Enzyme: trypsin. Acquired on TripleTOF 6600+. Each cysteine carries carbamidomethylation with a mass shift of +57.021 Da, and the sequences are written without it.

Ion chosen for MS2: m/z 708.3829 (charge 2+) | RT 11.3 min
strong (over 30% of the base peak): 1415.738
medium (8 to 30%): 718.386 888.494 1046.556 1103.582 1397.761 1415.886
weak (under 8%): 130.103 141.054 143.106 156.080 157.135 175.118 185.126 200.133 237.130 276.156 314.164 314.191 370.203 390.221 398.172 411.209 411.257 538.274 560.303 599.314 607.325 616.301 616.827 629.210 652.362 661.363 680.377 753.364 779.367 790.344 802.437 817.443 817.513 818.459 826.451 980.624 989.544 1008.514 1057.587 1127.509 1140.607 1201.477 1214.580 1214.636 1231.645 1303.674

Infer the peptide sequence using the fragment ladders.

The precursor m/z of 708.3829 at charge 2+ translates to a neutral mass of 1414.751 Da.

From the C-terminus, the y series, with water plus one proton (19.018) as its origin:
y1 175.118: +156.100 = R
y ion 661.363: +486.245 = an unread stretch
y ion 718.386: +57.023 = G
y ion 817.443: +99.057 = V
y ion 888.494: +71.051 = A
y ion 989.544: +101.050 = T
y ion 1046.556: +57.012 = G
y ion 1103.582: +57.026 = G
y ion 1231.645: +128.063 = Q
Gap between the last y ion and the whole peptide (MH+): 184.11 = a gap that may be A + L/I (this step gives no order)

b series from the N-terminal end, starting value H+ (1.007):
b2 185.126: +184.119 = a gap that may be A + L/I (this step gives no order)
b4 370.203: +185.077 = a gap that may be A + N, or G + Q (this step gives no order)
b ion 599.314: +229.111 = a gap that may be Q + T (this step gives no order)
b ion 1140.607: +541.293 = an unread stretch
Gap from the last b ion to MH+ - H2O: 257.14 = a gap that may be E + K, or R + T (this step gives no order)

The complement of y 661.363 lies 385.20 from b 1140.607: an unread stretch
The complement of y 175.118 lies 101.04 from b 1140.607: T

Combined: (184.119 Da)QGGTAVG(385.20 Da)TR. These steps give only the mass of each gap.

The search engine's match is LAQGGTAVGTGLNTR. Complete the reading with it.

Gap 184.119 -> LA (184.121)
Gap 385.20 -> TGLN (385.196)
Its calculated mass is 1414.753 Da, and the precursor gives 1414.751.

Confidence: firm
Labelled peaks: 175.118 is y1; 661.363 is y6; 718.386 is y7; 817.443 is y8; 888.494 is y9; 989.544 is y10; 1046.556 is y11; 1103.582 is y12; 1231.645 is y13; 185.126 is b2; 370.203 is b4; 599.314 is b7; 1140.607 is b13; 1214.636 is y13-NH3; 607.325 is y13-H2O(2+); 680.377 is b8-H2O; 157.135 is a2